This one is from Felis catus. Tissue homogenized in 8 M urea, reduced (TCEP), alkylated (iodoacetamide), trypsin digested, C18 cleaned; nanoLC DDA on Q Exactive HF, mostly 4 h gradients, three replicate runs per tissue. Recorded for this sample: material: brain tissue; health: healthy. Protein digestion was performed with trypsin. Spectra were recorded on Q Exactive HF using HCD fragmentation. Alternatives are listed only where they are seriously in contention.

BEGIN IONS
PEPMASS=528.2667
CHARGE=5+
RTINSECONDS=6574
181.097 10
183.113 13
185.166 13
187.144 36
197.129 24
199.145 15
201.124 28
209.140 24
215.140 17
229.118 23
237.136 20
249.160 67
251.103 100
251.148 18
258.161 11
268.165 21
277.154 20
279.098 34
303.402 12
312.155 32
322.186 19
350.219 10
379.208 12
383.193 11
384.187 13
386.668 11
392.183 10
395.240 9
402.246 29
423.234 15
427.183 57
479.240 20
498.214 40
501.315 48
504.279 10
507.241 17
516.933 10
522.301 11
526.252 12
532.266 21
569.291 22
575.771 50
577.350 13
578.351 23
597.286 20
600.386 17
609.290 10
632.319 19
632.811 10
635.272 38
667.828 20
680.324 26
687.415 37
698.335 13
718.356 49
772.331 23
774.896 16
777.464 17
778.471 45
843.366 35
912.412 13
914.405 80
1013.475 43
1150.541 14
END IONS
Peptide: APVDDVTLDYLTALHVAAHCGHYR
Posterior probability: 99%
Theoretical neutral mass: 2636.2806 Da; Backbone bonds with an ion: 16 of 23; Protein match: Ankyrin 2 (ANK2, A0ABI7Y0V4); Location: 371-394; Species: Felis catus; Measured neutral mass: 2636.297 Da
Peak annotations:
m/z 268.165: b3
m/z 312.155: int PVD
m/z 322.186: int ALH
m/z 350.219: int LHV
m/z 379.208: int HVAA
m/z 383.193: b4
m/z 384.187: y10 3+
m/z 386.668: y6 2+
m/z 392.183: int LDY
m/z 423.234: int TALH
m/z 427.183: int PVDD
m/z 479.240: y13 3+
m/z 498.214: b5
m/z 507.241: y9 2+
m/z 516.933: y14 3+
m/z 526.252: int PVDDV
m/z 532.266: y4
m/z 569.291: a6
m/z 575.771: y10 2+
m/z 597.286: b6
m/z 632.319: y11 2+
m/z 635.272: y5
m/z 667.828: y12 2+
m/z 680.324: b7-H2O
m/z 698.335: b7
m/z 718.356: y13 2+
m/z 772.331: y6
m/z 774.896: y14 2+
m/z 843.366: y7
m/z 914.405: y8
m/z 1013.475: y9
m/z 1150.541: y10